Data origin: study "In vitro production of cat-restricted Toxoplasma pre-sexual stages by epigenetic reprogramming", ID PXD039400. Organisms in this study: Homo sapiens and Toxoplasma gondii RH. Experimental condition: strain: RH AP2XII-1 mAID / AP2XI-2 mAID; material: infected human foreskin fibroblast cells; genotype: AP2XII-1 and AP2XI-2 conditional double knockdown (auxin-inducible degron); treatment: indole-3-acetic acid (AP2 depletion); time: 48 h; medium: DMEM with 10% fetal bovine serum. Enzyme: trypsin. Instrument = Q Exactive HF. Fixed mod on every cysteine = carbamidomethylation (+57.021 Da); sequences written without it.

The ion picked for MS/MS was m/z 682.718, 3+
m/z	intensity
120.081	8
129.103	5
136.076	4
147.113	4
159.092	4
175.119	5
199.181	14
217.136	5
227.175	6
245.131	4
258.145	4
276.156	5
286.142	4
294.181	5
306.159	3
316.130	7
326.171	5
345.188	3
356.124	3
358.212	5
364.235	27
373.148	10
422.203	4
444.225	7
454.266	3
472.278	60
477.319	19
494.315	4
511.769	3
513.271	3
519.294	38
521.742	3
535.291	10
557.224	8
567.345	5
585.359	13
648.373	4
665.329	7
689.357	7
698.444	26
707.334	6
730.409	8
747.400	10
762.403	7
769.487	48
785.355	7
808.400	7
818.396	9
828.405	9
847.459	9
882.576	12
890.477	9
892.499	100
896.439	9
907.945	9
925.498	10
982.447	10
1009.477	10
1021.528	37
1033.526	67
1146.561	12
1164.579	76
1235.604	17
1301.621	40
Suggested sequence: LLHIPTGDGEMLAILPVEK
Confidence: confident, 99%
Not ruled out: none close
Mods: none | Intensity explained: 48% | Protein: Transmembrane protein (TGRH88_010520, A0A7J6KAP5) | Protein positions: 787-805 | Protein's organism: Toxoplasma gondii | Neutral mass: 2045.132 Da
Ions assigned: 147.113 (y1), 276.156 (y2), 472.278 (y4), 585.359 (y5), 698.444 (y6), 769.487 (y7), 882.576 (y8), 227.175 (b2), 364.235 (b3), 477.319 (b4), 847.459 (b8), 1033.526 (b10), 1164.579 (b11), 129.103 (y1-H2O), 258.145 (y2-H2O), 454.266 (y4-H2O), 567.345 (y5-H2O), 1146.561 (b11-H2O), 199.181 (a2), 217.136 (int(ML-CO)), 245.131 (int(ML)), 326.171 (int(PVE)), 557.224 (int(PTGDGE))